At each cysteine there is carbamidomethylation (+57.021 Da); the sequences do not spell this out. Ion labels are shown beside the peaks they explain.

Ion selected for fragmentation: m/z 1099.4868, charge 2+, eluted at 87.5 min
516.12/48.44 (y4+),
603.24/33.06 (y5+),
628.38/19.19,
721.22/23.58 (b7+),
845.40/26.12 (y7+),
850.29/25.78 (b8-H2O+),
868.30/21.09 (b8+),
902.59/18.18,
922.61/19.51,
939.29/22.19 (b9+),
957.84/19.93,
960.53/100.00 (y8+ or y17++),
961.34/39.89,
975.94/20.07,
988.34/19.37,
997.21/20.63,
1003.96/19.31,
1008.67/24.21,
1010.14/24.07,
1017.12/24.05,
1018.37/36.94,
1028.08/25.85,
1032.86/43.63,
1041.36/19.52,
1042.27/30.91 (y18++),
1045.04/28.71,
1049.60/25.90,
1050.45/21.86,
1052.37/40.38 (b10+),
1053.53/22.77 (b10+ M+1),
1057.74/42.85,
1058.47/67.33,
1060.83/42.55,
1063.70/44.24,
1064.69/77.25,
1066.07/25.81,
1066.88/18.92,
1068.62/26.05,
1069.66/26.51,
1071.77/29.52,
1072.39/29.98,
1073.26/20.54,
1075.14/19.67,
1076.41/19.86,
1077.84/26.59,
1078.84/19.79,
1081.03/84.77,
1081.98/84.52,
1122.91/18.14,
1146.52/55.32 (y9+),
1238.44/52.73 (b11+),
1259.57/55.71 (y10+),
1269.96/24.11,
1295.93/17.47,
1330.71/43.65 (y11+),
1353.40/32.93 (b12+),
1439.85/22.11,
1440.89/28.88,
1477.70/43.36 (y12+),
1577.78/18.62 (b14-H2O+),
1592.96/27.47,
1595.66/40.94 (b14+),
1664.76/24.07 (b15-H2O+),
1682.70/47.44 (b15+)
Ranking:
- DYGQEGAFALWDELSPEDR: very high
Formula: C97H136N24O35
Theoretical neutral mass: 2196.9600 Da
Mass error: -0.4 ppm
Backbone bonds with an ion: 9 of 18
Precursor neutral mass: 2196.959 Da
Order not shown by the fragments: Y2-A7, E13-L14, P16-R19

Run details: Cleavage enzyme: trypsin. Fragmentation used: CID. Expect fragment mass errors of up to 0.5 m/z.